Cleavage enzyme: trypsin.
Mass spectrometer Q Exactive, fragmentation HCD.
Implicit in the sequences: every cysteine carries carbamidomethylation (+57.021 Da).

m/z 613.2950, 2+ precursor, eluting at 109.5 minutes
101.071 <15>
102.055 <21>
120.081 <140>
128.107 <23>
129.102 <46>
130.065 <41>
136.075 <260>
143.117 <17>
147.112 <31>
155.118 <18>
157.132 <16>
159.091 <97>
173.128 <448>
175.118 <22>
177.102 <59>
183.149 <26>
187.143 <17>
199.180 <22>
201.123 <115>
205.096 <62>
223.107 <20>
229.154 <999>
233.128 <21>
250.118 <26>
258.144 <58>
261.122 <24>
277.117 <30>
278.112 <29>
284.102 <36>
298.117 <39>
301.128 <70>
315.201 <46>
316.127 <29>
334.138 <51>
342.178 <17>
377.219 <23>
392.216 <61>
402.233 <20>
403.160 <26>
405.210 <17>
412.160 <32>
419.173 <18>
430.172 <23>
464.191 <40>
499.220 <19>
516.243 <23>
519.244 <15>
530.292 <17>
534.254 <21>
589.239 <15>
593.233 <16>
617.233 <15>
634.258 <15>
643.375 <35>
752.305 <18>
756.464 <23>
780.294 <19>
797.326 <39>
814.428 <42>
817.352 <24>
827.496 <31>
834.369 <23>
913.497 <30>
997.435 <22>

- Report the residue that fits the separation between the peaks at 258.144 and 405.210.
  Subtraction gives 147.066, which matches the residue mass of phenylalanine (F) (147.068).

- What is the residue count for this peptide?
  Residues: 10.

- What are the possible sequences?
  SIGFEWNYPL (confidence 99%)

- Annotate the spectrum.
  229.154 -> y2 +PL, 392.216 -> y3 +Y, 201.123 -> b2 +SI, 258.144 -> b3 +G, 405.210 -> b4 +F, 534.254 -> b5 +E, 834.369 -> b7 +WN, 997.435 -> b8 +Y, 516.243 -> b5-H2O, 817.352 -> b7-NH3, 173.128 -> a2, 377.219 -> a4, 177.102 -> internal-GF-CO, 205.096 -> internal-GF, 233.128 -> internal-YP-CO, 250.118 -> internal-NY-CO, 261.122 -> internal-YP, 277.117 -> internal-FE, 278.112 -> internal-NY, 298.117 -> internal-EW-H2O, 301.128 -> internal-WN, 316.127 -> internal-EW, 334.138 -> internal-GFE, 412.160 -> internal-EWN-H2O, 430.172 -> internal-EWN, 464.191 -> internal-WNY, 593.233 -> internal-EWNY, 102.055 -> Imm-E, 120.081 -> Imm-F, 136.075 -> Imm-Y, 159.091 -> Imm-W

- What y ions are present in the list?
  y2 and y3.

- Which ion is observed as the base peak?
  m/z: 229.154 | Ion: y2 | Description: the last 2 residues (PL), charge 1+

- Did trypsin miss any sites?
  The peptide contains none.